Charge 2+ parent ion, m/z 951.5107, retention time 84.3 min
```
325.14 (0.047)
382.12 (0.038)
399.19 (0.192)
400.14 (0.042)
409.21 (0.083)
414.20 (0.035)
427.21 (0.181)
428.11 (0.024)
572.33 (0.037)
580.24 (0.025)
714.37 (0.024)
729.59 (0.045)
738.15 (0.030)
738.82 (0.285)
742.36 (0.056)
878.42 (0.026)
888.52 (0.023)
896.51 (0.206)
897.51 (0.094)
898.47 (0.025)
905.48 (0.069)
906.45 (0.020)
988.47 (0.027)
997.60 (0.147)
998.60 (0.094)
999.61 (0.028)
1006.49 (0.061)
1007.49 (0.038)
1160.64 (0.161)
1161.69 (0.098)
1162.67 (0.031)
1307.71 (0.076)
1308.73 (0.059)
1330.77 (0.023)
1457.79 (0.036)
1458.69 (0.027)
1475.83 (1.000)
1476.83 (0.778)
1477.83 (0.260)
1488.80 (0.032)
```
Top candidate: AGGAGIPAFYTPAGVGTPVAK (0.90)
PTMs: none
Calculated mass: 1901.0047 Da
Explained intensity: 86%
Backbone bonds with an ion: 7 of 20
Observed mass: 1901.007 Da
Ions assigned: 414.20 y(4), 572.33 y(6), 896.51 y(10), 997.60 y(11), 1160.64 y(12), 1307.71 y(13), 1475.83 y(15), 738.82 y(15)++, 427.21 b(6), 742.36 b(9), 905.48 b(10), 1006.49 b(11), 1330.77 b(15), 1488.80 b(17), 1457.79 y(15)-H2O, 409.21 b(6)-H2O, 988.47 b(11)-H2O, 399.19 a(6), 714.37 a(9), 428.11 b(6) M+1, 897.51 y(10) M+1, 906.45 b(10) M+1, 998.60 y(11) M+1, 1007.49 b(11) M+1, 1161.69 y(12) M+1, 1308.73 y(13) M+1, 1476.83 y(15) M+1

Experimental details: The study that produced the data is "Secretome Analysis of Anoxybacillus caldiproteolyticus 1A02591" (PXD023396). This sample is of Thermaerobacillus caldiproteolyticus origin. Protease for the digest: trypsin. Recorded with CID fragmentation (instrument: LTQ Orbitrap Elite). The fragment scans are low resolution (about ±0.5 m/z).